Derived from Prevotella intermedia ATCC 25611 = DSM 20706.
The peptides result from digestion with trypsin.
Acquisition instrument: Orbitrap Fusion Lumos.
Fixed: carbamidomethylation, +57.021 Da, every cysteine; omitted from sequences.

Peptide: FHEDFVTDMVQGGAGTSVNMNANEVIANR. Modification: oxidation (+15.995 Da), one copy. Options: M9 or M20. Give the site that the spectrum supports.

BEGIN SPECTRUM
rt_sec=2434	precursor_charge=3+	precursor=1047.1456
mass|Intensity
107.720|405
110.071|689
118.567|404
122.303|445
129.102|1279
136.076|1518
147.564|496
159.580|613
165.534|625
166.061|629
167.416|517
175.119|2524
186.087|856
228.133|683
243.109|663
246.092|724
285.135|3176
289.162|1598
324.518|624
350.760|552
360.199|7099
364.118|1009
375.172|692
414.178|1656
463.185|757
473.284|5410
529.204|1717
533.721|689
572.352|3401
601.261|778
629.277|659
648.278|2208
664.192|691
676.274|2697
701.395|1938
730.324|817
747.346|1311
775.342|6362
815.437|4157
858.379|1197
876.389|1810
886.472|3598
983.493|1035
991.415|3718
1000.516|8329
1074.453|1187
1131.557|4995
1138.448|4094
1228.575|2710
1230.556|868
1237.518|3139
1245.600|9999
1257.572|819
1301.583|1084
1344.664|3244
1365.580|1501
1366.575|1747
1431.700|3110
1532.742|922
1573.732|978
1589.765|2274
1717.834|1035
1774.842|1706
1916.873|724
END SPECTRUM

M9, not M20, is consistent with y10 at 1131.557, b9 at 1138.448 and y11 at 1245.600. Position of the modification: M9. Written out: FHEDFVTDM[+15.9949]VQGGAGTSVNMNANEVIANR.

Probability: 99%
Fragment ions: 175.119 (y1) | 289.162 (y2) | 360.199 (y3) | 473.284 (y4) | 572.352 (y5) | 701.395 (y6) | 815.437 (y7) | 886.472 (y8) | 1000.516 (y9) | 1131.557 (y10) | 1245.600 (y11) | 1344.664 (y12) | 1431.700 (y13) | 1532.742 (y14) | 1589.765 (y15) | 1717.834 (y17) | 1774.842 (y18) | 285.135 (b2) | 414.178 (b3) | 529.204 (b4) | 676.274 (b5) | 775.342 (b6) | 876.389 (b7) | 991.415 (b8) | 1138.448 (b9) | 1237.518 (b10) | 1365.580 (b11) | 983.493 (y9-NH3) | 1228.575 (y11-NH3) | 858.379 (b7-H2O) | 1074.453 (b9-CH4SO) | 1301.583 (b11-CH4SO) | 648.278 (a5) | 747.346 (a6) | 186.087 (int QG) | 228.133 (int VQ) | 243.109 (int QGG) | 246.092 (int NM) | 364.118 (int TDM[+15.9949]) | 375.172 (int M[+15.9949]VQ) | 463.185 (int VTDM[+15.9949]) | 110.071 (imm. H) | 1366.575 (b11 iso1)